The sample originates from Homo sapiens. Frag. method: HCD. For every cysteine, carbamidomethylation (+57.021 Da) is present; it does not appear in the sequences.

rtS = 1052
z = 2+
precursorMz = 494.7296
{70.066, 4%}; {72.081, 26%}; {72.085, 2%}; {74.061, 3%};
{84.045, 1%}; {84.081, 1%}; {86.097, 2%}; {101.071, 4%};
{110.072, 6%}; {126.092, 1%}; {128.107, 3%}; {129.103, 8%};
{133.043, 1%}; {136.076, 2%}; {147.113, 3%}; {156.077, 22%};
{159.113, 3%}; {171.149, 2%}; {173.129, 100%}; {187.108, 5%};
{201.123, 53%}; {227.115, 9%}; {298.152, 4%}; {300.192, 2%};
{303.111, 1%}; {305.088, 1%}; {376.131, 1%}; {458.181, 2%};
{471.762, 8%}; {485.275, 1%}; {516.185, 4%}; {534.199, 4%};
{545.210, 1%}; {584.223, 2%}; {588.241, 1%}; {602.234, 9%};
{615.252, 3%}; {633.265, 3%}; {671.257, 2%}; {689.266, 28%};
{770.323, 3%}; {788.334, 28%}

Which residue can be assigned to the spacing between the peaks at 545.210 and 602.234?
The peaks are 57.024 apart, matching glycine (G) with residue mass 57.021.

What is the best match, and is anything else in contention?
TVVSGSCAAH - 0.99

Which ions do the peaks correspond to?
ion	m/z
a2	173.129
b2	201.123
y8	788.334
y7	689.266
imm. V	72.081
y1	156.077
y6	602.234
y2	227.115
imm. H	110.072
int(VS)	187.108
y3	298.152
int(VS-CO)	159.113
a1	74.061
y8-H2O	770.323
b3	300.192
y4	458.181
y7-H2O	671.257
y6-H2O	584.223
int(CAA)	303.111
int(GSCA)	376.131
y5	545.210
imm. C(cam)	133.043

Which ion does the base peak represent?
Peak m/z 173.129 -> a2: the first 2 residues (TV), charge 1+, minus CO.